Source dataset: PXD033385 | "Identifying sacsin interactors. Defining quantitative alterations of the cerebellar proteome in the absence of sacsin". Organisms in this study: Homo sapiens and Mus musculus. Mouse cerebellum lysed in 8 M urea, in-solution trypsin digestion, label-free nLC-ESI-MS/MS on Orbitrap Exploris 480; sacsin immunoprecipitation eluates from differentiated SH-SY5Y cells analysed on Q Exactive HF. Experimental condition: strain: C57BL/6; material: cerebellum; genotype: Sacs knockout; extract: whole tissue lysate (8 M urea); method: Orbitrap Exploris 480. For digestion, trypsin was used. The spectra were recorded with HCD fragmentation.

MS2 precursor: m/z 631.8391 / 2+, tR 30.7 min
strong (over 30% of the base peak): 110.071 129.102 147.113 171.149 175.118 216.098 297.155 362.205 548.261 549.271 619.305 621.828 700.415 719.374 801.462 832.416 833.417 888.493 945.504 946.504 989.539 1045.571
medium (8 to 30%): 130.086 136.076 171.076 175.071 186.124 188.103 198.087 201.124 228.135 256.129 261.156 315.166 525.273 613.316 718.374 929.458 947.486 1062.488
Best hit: SSVTSTGNQLLR (0.99)
Modifications: none | Formula: C51H91N17O20 | Theoretical neutral mass: 1261.6626 Da | Error: +0.8 ppm | Backbone bonds with an ion: 6 of 11 | Protein match: Nesprin-1 (Syne1, Q6ZWR6) | Observed mass: 1261.664 Da | Residues whose order the peaks leave open: G7-L11
Peak assignments:
mz,ion
175.071,b2
175.118,y1
256.129,b3-H2O
700.415,y6
801.462,y7
888.493,y8
989.539,y9
Likely interfering peptide: QSVLNVAGETGGK (2+, m/z 630.33): y1 147.113, b2 216.098, y3 261.156, b3 315.166, y4 362.205, y7 619.305, y8 718.374, y9 832.416, y10 945.504